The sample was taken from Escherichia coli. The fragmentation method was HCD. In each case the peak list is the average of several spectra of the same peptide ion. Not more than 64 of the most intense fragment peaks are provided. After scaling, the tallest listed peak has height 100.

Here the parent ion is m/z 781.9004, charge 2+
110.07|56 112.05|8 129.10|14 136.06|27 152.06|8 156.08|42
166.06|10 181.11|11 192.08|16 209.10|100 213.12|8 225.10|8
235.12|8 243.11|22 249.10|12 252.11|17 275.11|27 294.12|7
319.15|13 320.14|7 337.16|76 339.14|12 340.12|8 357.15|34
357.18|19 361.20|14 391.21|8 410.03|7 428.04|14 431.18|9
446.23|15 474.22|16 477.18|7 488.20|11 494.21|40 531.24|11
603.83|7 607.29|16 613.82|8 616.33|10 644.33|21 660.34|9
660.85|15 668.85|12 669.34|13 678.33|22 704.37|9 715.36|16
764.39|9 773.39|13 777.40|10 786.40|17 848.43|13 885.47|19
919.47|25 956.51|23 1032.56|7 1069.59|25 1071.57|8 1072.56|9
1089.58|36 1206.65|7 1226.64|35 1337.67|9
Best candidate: AHQHGIAAVALHNSH
Reliability: near certain, 99%
Molecular formula: C67H103N25O19
Theoretical neutral mass: 1561.7862 Da
Intensity explained: 79%
Backbone bonds with an ion: 13 of 14
Protein: Hydroxycarboxylate dehydrogenase B (hcxB, P30178)
Location: 105-119
Species: Escherichia coli
Order not fixed by the main ion series: A1-H2
Labelled peaks: 156.08 [y1 +H], 243.11 [y2 +S], 357.15 [y3 +N], 494.21 [y4 +H], 607.29 [y5 +L], 678.33 [y6 +A], 777.40 [y7 +V], 848.43 [y8 +A], 919.47 [y9 +A], 1032.56 [y10 +I], 1089.58 [y11 +G], 1226.64 [y12 +H], 613.82 [y12^2+], 209.10 [b2 +AH], 337.16 [b3 +Q], 474.22 [b4 +H], 531.24 [b5 +G], 644.33 [b6 +I], 715.36 [b7 +A], 786.40 [b8 +A], 885.47 [b9 +V], 956.51 [b10 +A], 1069.59 [b11 +L], 1206.65 [b12 +H], 603.83 [b12^2+], 660.85 [b13^2+ +N], 704.37 [b14^2+ +S], 225.10 [y2-H2O], 339.14 [y3-H2O], 340.12 [y3-NH3], 477.18 [y4-NH3], 1071.57 [y11-H2O], 1072.56 [y11-NH3], 1337.67 [y13-NH3], 668.85 [y13-H2O^2+], 669.34 [y13-NH3^2+], 319.15 [b3-H2O], 320.14 [b3-NH3], 181.11 [a2], 446.23 [a4], 616.33 [a6], 773.39 [parent-NH3^2+], 252.11 [int(HN)], 110.07 [imm. H]